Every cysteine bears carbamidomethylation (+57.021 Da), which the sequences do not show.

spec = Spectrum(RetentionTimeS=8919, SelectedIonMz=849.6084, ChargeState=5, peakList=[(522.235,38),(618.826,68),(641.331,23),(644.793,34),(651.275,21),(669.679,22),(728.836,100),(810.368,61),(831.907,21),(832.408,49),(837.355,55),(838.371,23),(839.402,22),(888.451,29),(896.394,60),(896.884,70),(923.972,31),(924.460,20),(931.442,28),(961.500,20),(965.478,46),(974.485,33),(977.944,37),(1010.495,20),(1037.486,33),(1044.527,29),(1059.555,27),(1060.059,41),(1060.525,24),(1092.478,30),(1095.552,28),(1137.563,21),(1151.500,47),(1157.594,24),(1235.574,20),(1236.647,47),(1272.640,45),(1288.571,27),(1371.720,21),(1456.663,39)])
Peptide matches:
- VADEEALHFTLLADHLATLGATYGDYPAHNSLWEMTDR [0.90]
Error: +2.3 ppm
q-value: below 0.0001
From protein: Ferritin-like domain-containing protein (Rmet_1060, Q1LPI0)
Species: Cupriavidus metallidurans
Measured neutral mass: 4243.006 Da
Residues whose order the peaks leave open: V1-H15, A21-Y23, G24-D25, P27-A28, S31-L32, M35-R38
Assigned peaks: y(4) = 522.235, y(10)^2+ = 644.793, y(5) = 651.275, y(12)^2+ = 728.836, y(13)^2+ = 810.368, b(15)^2+ = 831.907, y(6) = 837.355, b(16)^2+ = 888.451, y(15)^2+ = 896.394, b(17)^2+ = 923.972, b(18)-H2O^2+ = 965.478, b(18)^2+ = 974.485, y(8) = 1037.486, b(20)^2+ = 1059.555, b(20)^2+ 13C = 1060.059, y(19)^2+ = 1092.478, y(9) = 1151.500, y(10) = 1288.571, y(12) = 1456.663

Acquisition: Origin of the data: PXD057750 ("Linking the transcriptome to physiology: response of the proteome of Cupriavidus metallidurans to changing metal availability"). Derived from Cupriavidus metallidurans CH34. The sample: medium: Tris-buffered mineral salt medium with sodium gluconate. The proteins underwent trypsin digestion. Data were collected with HCD fragmentation on Orbitrap Exploris 480.